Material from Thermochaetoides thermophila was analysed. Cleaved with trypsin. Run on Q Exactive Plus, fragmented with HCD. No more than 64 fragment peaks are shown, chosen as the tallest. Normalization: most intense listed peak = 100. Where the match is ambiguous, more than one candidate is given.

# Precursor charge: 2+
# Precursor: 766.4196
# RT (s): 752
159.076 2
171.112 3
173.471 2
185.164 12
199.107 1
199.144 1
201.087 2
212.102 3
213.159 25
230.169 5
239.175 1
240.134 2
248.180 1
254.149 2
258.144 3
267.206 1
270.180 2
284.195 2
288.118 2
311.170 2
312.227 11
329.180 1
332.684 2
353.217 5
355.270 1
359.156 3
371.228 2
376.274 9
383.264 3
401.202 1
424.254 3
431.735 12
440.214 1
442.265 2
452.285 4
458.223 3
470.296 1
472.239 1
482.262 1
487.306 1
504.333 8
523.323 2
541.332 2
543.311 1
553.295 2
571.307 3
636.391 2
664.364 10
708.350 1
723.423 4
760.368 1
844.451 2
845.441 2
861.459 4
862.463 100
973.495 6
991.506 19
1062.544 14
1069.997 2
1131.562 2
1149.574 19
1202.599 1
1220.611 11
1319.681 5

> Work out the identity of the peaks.
y(1)	376.27
y(2)	504.33
y(3)	664.36
y(5)	862.46
y(6)	991.51
y(7)	1062.54
y(8)	1149.57
y(9)	1220.61
y(10)	1319.68
b(2)	213.16
b(3)	312.23
b(4)	383.26
b(5)	470.30
b(6)	541.33
y(2)-NH3	487.31
y(5)-H2O	844.45
y(5)-NH3	845.44
y(6)-H2O	973.50
y(8)-H2O	1131.56
y(9)-H2O	1202.60
b(5)-H2O	452.29
b(6)-H2O	523.32
a(2)	185.16
a(4)	355.27
int(AS)	159.08
int(VA)	171.11
int(PT)	199.11
int(VV)	199.14
int(AE)	201.09
int(VAS-H2O)	240.13
int(VAS)	258.14
int(VVA)	270.18
int(SAE)	288.12
int(VASA)	329.18
int(ASAE)	359.16
tag ion	230.17

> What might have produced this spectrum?
LVVASAEPTC(cam)QK(tmt) - confident, 99%

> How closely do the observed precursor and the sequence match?
Error -2.1 ppm vs. calculated m/z 766.4212.